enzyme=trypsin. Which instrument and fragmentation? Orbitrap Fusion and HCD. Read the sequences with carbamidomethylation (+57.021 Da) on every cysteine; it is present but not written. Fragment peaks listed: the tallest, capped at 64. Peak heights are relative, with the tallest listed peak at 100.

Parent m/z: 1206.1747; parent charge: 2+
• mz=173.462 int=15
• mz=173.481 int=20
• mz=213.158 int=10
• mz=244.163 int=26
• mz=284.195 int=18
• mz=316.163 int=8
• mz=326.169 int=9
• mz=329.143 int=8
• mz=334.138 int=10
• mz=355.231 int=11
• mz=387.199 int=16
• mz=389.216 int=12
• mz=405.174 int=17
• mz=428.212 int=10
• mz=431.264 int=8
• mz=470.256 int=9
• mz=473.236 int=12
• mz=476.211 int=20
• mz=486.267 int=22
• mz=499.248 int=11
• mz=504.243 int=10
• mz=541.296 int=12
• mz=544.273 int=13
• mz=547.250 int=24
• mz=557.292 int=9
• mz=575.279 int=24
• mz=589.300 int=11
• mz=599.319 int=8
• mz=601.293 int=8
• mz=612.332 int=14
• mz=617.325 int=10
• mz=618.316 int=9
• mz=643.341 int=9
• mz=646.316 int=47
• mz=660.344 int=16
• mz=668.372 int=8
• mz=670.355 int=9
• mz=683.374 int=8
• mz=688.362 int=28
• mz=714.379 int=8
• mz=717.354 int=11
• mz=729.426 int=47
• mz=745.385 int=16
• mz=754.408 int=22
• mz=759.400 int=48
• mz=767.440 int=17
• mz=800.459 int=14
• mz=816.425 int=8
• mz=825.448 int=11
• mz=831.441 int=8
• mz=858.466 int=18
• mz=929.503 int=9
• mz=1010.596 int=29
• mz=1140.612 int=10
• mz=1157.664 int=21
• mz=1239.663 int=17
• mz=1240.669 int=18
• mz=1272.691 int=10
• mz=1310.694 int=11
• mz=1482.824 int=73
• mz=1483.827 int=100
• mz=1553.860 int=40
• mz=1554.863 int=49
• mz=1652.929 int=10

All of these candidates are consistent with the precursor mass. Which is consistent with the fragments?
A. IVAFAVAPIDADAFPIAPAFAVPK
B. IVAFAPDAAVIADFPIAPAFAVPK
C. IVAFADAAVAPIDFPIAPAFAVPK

It's C: IVAFADAAVAPIDFPIAPAFAVPK. Compare the matched b and y ions: 8 for A, 10 for B and 17 for C.

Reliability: 0.99
Peak identities: 1483.827 [y14 isotope], 1482.824 [y14], 1554.863 [y15 isotope], 759.400 [b8], 729.426 [y7], 1553.860 [y15], 1010.596 [y10], 688.362 [b7], 244.163 [y2], 486.267 [int PAFAV], 1157.664 [y11], 858.466 [b9], 284.195 [b3], 405.174 [int AFAD], 387.199 [int APAF], 800.459 [y8], 389.216 [int VAFA], 473.236 [int PIDF], 1652.929 [y16], 617.325 [b6], 213.158 [b2], 1140.612 [y23-H2O++], 1272.691 [y12], 334.138 [int FAD], 326.169 [int PID], 929.503 [b10], 670.355 [b7-H2O], 599.319 [b6-H2O], 329.143 [int ADAA], 316.163 [int PAF], 431.264 [b4], 683.374 [int PIDFPI]